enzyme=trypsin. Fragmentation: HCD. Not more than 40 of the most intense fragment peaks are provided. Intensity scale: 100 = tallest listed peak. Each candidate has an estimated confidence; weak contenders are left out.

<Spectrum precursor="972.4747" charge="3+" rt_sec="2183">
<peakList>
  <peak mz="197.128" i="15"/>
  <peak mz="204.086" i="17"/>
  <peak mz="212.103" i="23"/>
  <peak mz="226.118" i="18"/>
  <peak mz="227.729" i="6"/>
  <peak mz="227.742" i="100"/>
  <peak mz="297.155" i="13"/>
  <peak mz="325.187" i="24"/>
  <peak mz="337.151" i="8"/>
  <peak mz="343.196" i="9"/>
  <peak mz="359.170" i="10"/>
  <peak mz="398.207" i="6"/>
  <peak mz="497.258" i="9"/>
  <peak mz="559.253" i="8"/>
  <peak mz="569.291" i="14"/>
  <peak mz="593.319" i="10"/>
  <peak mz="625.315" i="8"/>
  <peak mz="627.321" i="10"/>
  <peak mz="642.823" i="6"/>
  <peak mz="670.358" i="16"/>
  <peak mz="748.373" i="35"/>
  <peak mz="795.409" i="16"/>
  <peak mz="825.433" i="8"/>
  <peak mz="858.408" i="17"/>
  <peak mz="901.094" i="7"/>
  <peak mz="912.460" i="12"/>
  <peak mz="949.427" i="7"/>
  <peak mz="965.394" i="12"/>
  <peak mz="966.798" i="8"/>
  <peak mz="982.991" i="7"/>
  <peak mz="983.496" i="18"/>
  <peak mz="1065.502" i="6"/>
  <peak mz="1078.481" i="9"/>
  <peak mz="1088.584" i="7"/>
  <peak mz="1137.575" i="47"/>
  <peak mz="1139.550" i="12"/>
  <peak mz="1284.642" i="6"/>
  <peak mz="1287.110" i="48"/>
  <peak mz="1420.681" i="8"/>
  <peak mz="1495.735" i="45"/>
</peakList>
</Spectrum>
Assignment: LTQPQAFDYNEIPNFPQSTVQGHAGR, 90%
Elemental formula: C129H191N37O41; Error: +0.8 ppm; Cleavages seen: 10 of 25; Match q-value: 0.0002; Measured neutral mass: 2914.402 Da
Peak labels: b2-H2O = 197.128 | PN internal = 212.103 | QP internal = 226.118 | PQA internal = 297.155 | b3-H2O = 325.187 | b3 = 343.196 | PNF internal = 359.170 | y5 = 497.258 | PQAFD internal = 559.253 | y11²⁺ = 569.291 | y6 = 625.315 | y12²⁺ = 642.823 | y14²⁺ = 748.373 | y8 = 825.433 | y23³⁺ = 858.408 | y24³⁺ = 901.094 | y9 = 912.460 | precursor-NH3³⁺ = 966.798 | y19²⁺ = 1065.502 | y11 = 1137.575 | y12 = 1284.642 | y23²⁺ = 1287.110 | b12 = 1420.681 | y14 = 1495.735